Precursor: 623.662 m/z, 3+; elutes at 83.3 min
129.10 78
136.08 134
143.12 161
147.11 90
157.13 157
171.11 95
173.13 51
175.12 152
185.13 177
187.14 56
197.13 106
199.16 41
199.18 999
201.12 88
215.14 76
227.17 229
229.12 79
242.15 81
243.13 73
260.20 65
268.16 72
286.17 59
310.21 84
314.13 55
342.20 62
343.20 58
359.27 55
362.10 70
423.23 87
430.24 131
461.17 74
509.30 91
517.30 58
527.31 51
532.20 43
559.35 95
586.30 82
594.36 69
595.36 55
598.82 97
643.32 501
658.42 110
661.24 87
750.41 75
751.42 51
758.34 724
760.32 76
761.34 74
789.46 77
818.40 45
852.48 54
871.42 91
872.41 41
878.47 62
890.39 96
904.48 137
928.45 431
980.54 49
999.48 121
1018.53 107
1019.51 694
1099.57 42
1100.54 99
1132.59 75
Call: LATLGALETAGIDGYTFR
Confidence in the match: almost certain, 99%
Could also be: none
Elemental formula: C84H133N21O27
Calculated monoisotopic mass: 1867.9680 Da
Intensity explained: 40%
Cleavages seen: 12 of 17
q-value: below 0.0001
From protein: Ectonucleoside triphosphate diphosphohydrolase 5 (ENTPD5, E1BPW0)
Protein's organism: Bos taurus
What each peak is: 136.08 imm. Y, 157.13 a2+, 175.12 y1+, 185.13 b2+, 242.15 int LGA, 268.16 b3-H2O+, 286.17 b3+, 343.20 int ATLG, 423.23 y3+, 509.30 b6-H2O+, 527.31 b6+, 586.30 y4+, 643.32 y5+, 751.42 b8-H2O+, 758.34 y6+, 852.48 b9-H2O+, 871.42 y7+, 928.45 y8+, 980.54 b11-H2O+, 999.48 y9+, 1100.54 y10+

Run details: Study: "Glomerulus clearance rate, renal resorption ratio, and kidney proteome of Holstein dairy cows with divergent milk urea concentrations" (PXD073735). Source species: Bos taurus. Sample conditions: strain: German Holstein; material: kidney cortex and medulla; medium: total mixed ration, 15% crude protein. Enzyme: trypsin. The peptides were measured on Q Exactive HF.